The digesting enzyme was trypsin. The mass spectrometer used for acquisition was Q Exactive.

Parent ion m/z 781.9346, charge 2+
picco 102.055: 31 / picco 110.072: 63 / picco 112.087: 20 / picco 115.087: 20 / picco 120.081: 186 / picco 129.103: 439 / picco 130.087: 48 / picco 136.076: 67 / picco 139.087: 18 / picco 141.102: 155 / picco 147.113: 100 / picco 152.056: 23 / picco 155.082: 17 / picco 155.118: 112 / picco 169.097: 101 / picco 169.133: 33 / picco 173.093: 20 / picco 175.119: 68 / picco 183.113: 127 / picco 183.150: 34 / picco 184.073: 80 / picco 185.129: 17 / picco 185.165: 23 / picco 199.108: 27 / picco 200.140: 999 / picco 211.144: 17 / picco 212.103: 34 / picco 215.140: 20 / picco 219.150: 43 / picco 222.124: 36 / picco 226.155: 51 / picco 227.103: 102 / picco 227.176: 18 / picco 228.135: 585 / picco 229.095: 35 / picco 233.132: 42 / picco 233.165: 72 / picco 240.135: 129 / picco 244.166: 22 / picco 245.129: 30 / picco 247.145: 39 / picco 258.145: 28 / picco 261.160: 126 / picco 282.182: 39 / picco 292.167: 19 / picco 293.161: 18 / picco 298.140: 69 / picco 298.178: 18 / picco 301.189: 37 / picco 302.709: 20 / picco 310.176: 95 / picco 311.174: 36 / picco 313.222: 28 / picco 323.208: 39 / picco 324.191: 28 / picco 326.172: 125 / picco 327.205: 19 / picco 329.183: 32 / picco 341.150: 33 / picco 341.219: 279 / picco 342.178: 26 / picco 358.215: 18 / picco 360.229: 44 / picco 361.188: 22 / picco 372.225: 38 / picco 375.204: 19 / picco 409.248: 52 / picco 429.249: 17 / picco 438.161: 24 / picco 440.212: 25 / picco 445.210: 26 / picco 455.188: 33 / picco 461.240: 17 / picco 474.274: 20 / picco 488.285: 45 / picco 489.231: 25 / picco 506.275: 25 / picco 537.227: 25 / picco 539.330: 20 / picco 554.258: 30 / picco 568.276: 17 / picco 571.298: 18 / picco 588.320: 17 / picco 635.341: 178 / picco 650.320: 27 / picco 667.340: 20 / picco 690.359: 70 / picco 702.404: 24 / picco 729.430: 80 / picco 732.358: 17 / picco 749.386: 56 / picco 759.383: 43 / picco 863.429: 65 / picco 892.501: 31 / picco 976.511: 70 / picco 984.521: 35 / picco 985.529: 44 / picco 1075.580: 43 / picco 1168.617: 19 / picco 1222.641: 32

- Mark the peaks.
  147.113 y1 +K; 310.176 y2 +Y; 409.248 y3 +V; 635.341 y5 +PE; 749.386 y6 +N; 863.429 y7 +N; 976.511 y8 +I; 1075.580 y9 +V; 1222.641 y10 +F; 228.135 b2 +NI; 341.219 b3 +L; 488.285 b4 +F; 129.103 y1-H2O; 130.087 y1-NH3; 292.167 y2-H2O; 732.358 y6-NH3; 323.208 b3-H2O; 324.191 b3-NH3; 200.140 a2; 313.222 a3; 199.108 internal PE-CO; 212.103 internal NP; 219.150 internal FV-CO; 227.103 internal PE; 227.176 internal IL; 229.095 internal NN; 233.165 internal LF-CO; 247.145 internal FV; 261.160 internal LF; 326.172 internal PEV; 327.205 internal VIN; 342.178 internal INN; 360.229 internal LFV; 440.212 internal NPEV; 455.188 internal NNPE; 474.274 internal FVIN; 102.055 immonium E; 120.081 immonium F; 136.076 immonium Y

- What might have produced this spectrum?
  NILFVINNPEVYK
P(correct): 0.99

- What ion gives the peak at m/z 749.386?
  Peak at m/z 749.386, assigned y6: the last 6 residues (NPEVYK), charge 1+.

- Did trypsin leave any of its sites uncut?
  Count: 0.